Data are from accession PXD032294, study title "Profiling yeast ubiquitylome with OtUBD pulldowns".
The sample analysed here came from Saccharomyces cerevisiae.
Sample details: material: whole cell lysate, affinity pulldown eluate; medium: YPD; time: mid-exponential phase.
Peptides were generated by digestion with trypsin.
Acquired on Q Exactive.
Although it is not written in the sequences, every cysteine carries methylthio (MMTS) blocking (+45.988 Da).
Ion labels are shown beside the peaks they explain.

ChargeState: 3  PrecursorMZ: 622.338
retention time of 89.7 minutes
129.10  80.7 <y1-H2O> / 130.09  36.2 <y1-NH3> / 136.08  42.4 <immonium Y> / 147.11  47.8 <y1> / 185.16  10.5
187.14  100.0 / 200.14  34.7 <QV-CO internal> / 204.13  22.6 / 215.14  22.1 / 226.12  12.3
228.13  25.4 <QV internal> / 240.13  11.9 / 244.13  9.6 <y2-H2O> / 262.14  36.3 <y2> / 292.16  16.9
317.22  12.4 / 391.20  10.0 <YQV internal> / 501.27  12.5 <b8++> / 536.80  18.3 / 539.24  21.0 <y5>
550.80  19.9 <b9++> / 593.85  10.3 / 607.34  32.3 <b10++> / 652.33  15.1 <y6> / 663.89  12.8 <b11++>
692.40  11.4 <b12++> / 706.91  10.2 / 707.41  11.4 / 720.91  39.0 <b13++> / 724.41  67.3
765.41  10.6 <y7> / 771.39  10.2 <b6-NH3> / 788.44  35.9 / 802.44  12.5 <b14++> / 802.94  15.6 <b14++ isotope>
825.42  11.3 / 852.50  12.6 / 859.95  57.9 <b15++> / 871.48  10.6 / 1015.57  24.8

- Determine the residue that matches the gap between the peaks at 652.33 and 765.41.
  For a gap of 113.08, the match is leucine or isoleucine (L/I), with residue mass 113.08.

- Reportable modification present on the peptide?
  Nope.

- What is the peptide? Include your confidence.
  #1 SRRPYQVNVLIGGYDK | 0.99